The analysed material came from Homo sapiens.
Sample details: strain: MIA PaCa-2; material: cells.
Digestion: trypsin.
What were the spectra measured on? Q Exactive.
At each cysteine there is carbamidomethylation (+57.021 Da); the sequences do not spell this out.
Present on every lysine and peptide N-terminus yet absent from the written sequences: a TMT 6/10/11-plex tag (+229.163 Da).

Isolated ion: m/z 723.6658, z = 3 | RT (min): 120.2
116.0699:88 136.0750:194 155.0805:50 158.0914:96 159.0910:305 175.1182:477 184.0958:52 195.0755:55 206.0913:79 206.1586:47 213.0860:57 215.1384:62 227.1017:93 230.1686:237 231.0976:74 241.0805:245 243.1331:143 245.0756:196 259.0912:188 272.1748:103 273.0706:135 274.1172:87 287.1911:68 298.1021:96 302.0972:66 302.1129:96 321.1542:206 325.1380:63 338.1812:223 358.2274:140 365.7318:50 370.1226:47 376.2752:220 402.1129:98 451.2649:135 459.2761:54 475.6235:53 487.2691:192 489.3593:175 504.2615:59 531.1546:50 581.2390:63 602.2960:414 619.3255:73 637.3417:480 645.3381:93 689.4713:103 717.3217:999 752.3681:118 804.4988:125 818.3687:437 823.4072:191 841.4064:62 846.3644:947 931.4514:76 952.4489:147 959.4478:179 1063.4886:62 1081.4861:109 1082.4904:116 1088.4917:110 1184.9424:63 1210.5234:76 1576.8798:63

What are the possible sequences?
GAEDDELEEEADWIYR (near certain)

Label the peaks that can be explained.
136.0750 = Y immonium | 158.0914 = y1-NH3 | 159.0910 = W immonium | 175.1182 = y1 | 215.1384 = EL-CO internal | 230.1686 = whole tag | 231.0976 = EE-CO internal | 241.0805 = EE-H2O internal | 243.1331 = EL internal | 245.0756 = ED internal | 259.0912 = EE internal | 274.1172 = DW-CO internal | 287.1911 = b1 | 302.1129 = DW internal | 321.1542 = y2-NH3 | 338.1812 = y2 | 358.2274 = b2 | 451.2649 = y3 | 459.2761 = a3 | 487.2691 = b3 | 602.2960 = b4 | 637.3417 = y4 | 717.3217 = b5 | 752.3681 = y5 | 818.3687 = a6 | 823.4072 = y6 | 846.3644 = b6 | 931.4514 = a7 | 952.4489 = y7 | 959.4478 = b7 | 1063.4886 = y8-H2O | 1081.4861 = y8 | 1082.4904 = y8 iso1 | 1088.4917 = b8 | 1210.5234 = y9

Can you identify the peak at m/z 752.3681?
Identity of m/z 752.3681: y5 - the last 5 residues (DWIYR), charge 1+.

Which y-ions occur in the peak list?
y1, y2, y3, y4, y5, y6, y7, y8 and y9.

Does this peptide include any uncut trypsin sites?
Missed cleavages: none.

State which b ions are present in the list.
b1, b2, b3, b4, b5, b6, b7 and b8.